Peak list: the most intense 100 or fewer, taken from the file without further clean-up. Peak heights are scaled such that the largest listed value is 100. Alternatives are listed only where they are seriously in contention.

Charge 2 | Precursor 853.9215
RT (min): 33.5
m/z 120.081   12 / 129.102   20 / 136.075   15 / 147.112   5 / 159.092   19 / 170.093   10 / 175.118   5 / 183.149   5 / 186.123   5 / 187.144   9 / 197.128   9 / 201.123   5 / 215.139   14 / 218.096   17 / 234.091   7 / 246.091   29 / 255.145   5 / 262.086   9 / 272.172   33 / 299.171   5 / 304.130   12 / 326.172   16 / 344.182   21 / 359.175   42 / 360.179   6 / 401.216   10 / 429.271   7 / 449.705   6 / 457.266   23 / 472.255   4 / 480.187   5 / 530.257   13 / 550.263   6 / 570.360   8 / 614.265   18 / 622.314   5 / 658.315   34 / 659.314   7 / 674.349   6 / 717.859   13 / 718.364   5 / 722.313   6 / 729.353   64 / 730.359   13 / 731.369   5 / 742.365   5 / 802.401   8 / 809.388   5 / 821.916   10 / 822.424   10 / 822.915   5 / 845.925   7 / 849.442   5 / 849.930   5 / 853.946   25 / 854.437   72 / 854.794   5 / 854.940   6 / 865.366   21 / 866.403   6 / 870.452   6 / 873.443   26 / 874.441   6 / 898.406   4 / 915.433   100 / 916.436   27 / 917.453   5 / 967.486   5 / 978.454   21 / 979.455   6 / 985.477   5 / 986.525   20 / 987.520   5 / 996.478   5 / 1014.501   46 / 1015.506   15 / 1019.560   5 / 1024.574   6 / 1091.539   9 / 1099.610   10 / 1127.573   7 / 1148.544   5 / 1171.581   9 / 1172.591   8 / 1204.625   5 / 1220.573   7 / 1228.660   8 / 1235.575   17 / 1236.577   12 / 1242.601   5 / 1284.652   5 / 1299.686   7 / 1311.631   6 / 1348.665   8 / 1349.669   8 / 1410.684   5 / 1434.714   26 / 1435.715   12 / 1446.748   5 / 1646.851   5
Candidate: NMLISYDKKPM[Oxidation]GFF - 0.99
Formula: C79H119N17O21S2
Calculated mass: 1705.8208 Da
Precursor mass error: +4.5 ppm
Backbone bonds with an ion: 8 of 13
From protein: Aldehyde Dehydrogenase (Celly_1449, F0RIE5)
Location: 487-500
Species: Cellulophaga lytica
Neutral mass: 1705.828 Da
Order not shown by the fragments: N1-M2, P10-F14
Identified fragments: 614.265: y5 | 742.365: y6 +K | 870.452: y7 +K | 985.477: y8 +D | 1148.544: y9 +Y | 1235.575: y10 +S | 1348.665: y11 +I | 246.091: b2 +NM | 359.175: b3 +L | 472.255: b4 +I | 550.263: y5-CH4SO | 1171.581: y10-CH4SO | 218.096: a2 | 821.916: precursor-CH4SO(2+) | 120.081: immonium F | 136.075: immonium Y | 360.179: b3 M+1 | 822.424: precursor-CH4SO(2+) M+1 | 1172.591: y10-CH4SO M+1 | 1236.577: y10 M+1 | 1349.669: y11 M+1

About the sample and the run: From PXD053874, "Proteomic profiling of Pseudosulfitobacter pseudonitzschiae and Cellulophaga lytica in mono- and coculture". The study's record names Cellulophaga lytica and Pseudosulfitobacter pseudonitzschiae. Sample details: material: cells from agar colonies; medium: RMAR agar (1.2% agar). Proteins were digested with trypsin. Data were collected with HCD fragmentation on Orbitrap Exploris 480.